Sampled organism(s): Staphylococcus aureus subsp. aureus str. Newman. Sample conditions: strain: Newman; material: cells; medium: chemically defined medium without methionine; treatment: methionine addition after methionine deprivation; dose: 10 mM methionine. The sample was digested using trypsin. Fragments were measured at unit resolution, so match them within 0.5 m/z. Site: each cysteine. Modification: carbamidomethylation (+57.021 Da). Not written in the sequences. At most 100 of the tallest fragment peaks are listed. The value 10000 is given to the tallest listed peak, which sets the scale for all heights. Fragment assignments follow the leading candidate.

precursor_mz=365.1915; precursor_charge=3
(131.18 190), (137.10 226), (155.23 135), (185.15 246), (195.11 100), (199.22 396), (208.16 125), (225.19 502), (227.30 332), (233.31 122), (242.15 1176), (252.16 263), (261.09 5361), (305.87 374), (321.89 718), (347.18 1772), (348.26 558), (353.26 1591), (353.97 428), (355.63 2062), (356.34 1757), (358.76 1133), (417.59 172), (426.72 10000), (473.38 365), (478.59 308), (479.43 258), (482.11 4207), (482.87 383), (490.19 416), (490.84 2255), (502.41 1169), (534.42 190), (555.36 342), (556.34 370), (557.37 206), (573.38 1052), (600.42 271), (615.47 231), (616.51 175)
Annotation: y1 +R(+10.01) = 185.15; y4^2+ +AK(+8.01)E = 261.09; y7^2+ +SED = 426.72; y8^2+ +Q = 490.84; b2 +LQ = 242.15; b5 +SED = 573.38; b2-17 = 225.19
Best match: LQSEDAK(+8.01)ER(+10.01) (confidence 95%)
Calculated monoisotopic mass: 1092.5530 Da; Intensity explained: 49%; Backbone bonds with an ion: 4 of 8; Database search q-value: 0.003; Observed mass: 1092.553 Da